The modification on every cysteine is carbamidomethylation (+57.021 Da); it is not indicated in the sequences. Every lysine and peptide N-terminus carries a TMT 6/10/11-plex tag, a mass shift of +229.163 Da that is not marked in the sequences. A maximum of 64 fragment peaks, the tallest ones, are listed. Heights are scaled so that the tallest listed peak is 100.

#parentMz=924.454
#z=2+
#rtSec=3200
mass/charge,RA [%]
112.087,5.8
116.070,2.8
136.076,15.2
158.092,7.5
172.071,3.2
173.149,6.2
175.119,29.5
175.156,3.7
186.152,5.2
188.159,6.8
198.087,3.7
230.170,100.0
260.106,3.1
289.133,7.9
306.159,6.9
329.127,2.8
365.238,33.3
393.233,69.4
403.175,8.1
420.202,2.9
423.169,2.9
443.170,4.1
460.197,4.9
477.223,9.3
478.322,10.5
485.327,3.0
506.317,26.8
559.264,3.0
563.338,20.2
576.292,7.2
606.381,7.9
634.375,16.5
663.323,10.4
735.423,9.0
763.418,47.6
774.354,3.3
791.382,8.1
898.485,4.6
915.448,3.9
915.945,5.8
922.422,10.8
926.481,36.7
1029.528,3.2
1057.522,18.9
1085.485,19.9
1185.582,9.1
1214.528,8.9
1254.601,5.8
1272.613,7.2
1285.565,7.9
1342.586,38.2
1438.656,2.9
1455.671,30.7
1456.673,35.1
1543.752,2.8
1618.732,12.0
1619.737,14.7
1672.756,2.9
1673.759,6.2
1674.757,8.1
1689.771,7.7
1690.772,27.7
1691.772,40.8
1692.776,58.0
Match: YLGAEYMQSVGNMR (prob. 0.99)
Modified residues: only the fixed ones
Source protein: Serotransferrin (Tf, Q921I1)
Species: Mus musculus
Neutral mass: 1846.893 Da
Residues the ladder does not order: none
What each peak is: R-NH3 immonium at 112.087, Y immonium at 136.076, y1-NH3 at 158.092, internal GN at 172.071, y1 at 175.119, tag ion at 230.170, internal MQ at 260.106, y2-NH3 at 289.133, y2 at 306.159, a1 at 365.238, b1 at 393.233, y3-NH3 at 403.175, y3 at 420.202, internal YMQ at 423.169, y4-NH3 at 460.197, y4 at 477.223, a2 at 478.322, b2 at 506.317, y5-NH3 at 559.264, b3 at 563.338, y5 at 576.292, a4 at 606.381, b4 at 634.375, y6 at 663.323, a5 at 735.423, b5 at 763.418, y7-NH3 at 774.354, y7 at 791.382, a6 at 898.485, precursor-H2O^2 at 915.448, precursor-NH3^2 at 915.945, y8 at 922.422, b6 at 926.481, a7 at 1029.528, b7 at 1057.522, y9 at 1085.485, b8 at 1185.582, y10 at 1214.528, b9-H2O at 1254.601, b9 at 1272.613, y11 at 1285.565, y12 at 1342.586, y13-NH3 at 1438.656, y13 at 1455.671, y13 isotope at 1456.673

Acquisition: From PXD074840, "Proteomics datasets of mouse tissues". Source species: Mus musculus. Conditions of this sample: strain: C57BL/6N; sex: male and female mixed in TMT set. Peptides were generated by digestion with trypsin. Instrument: Orbitrap Exploris 240, HCD.